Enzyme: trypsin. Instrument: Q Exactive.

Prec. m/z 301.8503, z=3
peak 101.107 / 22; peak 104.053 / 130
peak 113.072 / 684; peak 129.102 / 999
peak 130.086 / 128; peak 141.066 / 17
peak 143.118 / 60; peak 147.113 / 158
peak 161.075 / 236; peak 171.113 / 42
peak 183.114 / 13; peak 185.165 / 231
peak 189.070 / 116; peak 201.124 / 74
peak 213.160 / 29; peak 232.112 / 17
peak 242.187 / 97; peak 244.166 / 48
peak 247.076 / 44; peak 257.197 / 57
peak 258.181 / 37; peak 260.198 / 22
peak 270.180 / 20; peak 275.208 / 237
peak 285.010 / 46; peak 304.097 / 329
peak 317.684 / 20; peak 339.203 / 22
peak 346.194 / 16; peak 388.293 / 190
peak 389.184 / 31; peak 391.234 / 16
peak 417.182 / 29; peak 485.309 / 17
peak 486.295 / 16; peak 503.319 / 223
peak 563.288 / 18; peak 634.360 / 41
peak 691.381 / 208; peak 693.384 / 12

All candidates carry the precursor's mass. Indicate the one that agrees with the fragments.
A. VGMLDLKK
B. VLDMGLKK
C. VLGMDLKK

Best fit: C

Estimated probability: 0.99
Peak labels:
147.113: y1 +K
275.208: y2 +K
388.293: y3 +L
503.319: y4 +D
634.360: y5 +M
317.684: y5++
691.381: y6 +G
346.194: y6++
213.160: b2 +VL
270.180: b3 +G
129.102: y1-H2O
130.086: y1-NH3
257.197: y2-H2O
258.181: y2-NH3
485.309: y4-H2O
486.295: y4-NH3
185.165: a2
242.187: a3
304.097: int GMD
417.182: int LGMD
101.107: imm(K)
104.053: imm(M)